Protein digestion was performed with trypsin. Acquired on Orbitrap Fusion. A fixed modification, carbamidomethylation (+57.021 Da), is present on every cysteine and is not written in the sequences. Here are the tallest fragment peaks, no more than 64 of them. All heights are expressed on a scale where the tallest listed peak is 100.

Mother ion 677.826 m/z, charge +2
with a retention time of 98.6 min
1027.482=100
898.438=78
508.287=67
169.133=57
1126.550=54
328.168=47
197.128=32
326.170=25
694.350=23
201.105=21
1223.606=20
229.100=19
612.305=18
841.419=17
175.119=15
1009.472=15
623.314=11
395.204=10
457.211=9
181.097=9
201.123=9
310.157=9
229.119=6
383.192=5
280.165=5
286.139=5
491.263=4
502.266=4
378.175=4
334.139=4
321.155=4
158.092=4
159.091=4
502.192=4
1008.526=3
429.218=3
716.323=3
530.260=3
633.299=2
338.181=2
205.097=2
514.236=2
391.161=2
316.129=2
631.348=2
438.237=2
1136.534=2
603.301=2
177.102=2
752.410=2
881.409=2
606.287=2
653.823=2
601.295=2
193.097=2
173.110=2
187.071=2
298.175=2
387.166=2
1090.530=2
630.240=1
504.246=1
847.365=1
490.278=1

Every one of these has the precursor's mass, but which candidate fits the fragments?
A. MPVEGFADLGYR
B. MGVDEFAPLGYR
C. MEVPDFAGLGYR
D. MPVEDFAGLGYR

It is A, MPVEGFADLGYR. The matched b and y ions number 17 for A, 7 for B, 9 for C and 14 for D.

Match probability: 99%
Identified fragments: 1027.482 is y9 | 898.438 is y8 | 508.287 is y4 | 169.133 is int PV-CO | 1126.550 is y10 | 328.168 is b3 | 197.128 is int PV | 326.170 is int PVE | 694.350 is y6 | 201.105 is a2 | 1223.606 is y11 | 229.100 is b2 | 612.305 is y11²⁺ | 841.419 is y7 | 175.119 is y1 | 1009.472 is y9-H2O | 623.314 is y5 | 395.204 is y3 | 457.211 is b4 | 201.123 is int VE-CO | 310.157 is b3-H2O | 229.119 is int VE | 383.192 is int PVEG | 286.139 is int VEG | 491.263 is y4-NH3 | 378.175 is y3-NH3 | 334.139 is int EGF | 321.155 is y2-NH3 | 158.092 is y1-NH3 | 429.218 is a4 | 530.260 is int PVEGF | 338.181 is y2 | 205.097 is int GF | 514.236 is b5 | 391.161 is int GFAD | 316.129 is int EGF-H2O | 603.301 is y11-H2O²⁺ | 177.102 is int GF-CO | 881.409 is y8-NH3 | 606.287 is y5-NH3 | 601.295 is int PVEGFA | 187.071 is int EG | 847.365 is b8 | 490.278 is y4-H2O